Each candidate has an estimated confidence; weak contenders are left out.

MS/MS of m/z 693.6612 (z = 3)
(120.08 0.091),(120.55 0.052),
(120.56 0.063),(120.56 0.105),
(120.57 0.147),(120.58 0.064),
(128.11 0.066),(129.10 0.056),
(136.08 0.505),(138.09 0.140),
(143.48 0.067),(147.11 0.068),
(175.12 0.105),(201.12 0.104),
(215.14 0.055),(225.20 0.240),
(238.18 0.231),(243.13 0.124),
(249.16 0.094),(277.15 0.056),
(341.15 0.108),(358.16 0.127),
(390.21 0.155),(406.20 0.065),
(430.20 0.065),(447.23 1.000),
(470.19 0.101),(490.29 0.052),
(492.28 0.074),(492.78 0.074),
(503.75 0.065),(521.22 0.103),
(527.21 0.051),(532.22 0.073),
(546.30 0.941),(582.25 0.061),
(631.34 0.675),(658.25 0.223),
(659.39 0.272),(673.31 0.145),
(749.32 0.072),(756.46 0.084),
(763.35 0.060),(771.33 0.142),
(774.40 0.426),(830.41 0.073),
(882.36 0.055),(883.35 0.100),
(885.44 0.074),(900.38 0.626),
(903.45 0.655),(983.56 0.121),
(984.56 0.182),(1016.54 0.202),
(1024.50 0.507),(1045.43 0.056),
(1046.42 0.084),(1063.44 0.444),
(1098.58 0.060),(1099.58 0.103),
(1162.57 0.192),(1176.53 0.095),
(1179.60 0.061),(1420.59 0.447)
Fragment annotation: immonium Y (136.08); y1 (175.12); internal LE-28 (215.14); internal LE (243.13); internal YI-28 (249.16); internal YI (277.15); b3 (341.15); internal IED (358.16); y3 (390.21); internal LEY (406.20); y4-17 (430.20); y4 (447.23); b4 (470.19); internal YIED (521.22); b5 (527.21); y5 (546.30); b6 (658.25); y6 (659.39); b7 (771.33); b8-18 (882.36); b8-17 (883.35); y8-18 (885.44); b8 (900.38); y8 (903.45); y9 (1016.54); b9-18 (1045.43); b9-17 (1046.42); b9 (1063.44); y10-17 (1162.57); b10 (1176.53); y10 (1179.60); b12 (1420.59)
Leading candidate: PNEEGMLEYIEDIVGTNR
Est. probability: 0.99
Competing matches: nothing close
Formula: C88H139N23O33S
Monoisotopic mass: 2077.9626 Da
Backbone bonds with an ion: 13 of 17
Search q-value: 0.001
Protein's organism: Caenorhabditis elegans
Neutral mass: 2077.962 Da
Order not fixed by the main ion series: P1-E3, E11-D12, T16-N17

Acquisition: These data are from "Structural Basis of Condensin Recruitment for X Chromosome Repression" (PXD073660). The sample was sourced from Caenorhabditis elegans. The protein sample was treated with trypsin for digestion. Spectrometer: Orbitrap Ascend.